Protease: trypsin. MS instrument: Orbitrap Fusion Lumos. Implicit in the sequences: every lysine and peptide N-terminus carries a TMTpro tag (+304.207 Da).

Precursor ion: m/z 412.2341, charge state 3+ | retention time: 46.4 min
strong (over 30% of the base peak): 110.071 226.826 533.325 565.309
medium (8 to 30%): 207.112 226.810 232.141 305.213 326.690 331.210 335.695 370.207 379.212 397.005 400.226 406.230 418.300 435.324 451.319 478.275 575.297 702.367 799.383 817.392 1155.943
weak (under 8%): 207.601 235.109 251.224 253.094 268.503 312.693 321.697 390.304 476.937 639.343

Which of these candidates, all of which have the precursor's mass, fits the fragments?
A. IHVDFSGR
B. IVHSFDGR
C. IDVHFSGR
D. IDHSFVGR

IDHSFVGR, option D. Number of matched b and y ions: 3 for A, 3 for B, 5 for C and 10 for D.

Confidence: 0.99
Fragment annotation:
- immonium H, 110.071
- SF-CO internal, 207.112
- y2, 232.141
- SF internal, 235.109
- DH internal, 253.094
- tag ion, 305.213
- b3-H2O²⁺, 326.690
- y3, 331.210
- b3²⁺, 335.695
- b4-H2O²⁺, 370.207
- b4²⁺, 379.212
- a1, 390.304
- parent-H2O³⁺, 406.230
- b1, 418.300
- y4, 478.275
- b2, 533.325
- y5, 565.309
- y6, 702.367
- y7-H2O, 799.383
- y7, 817.392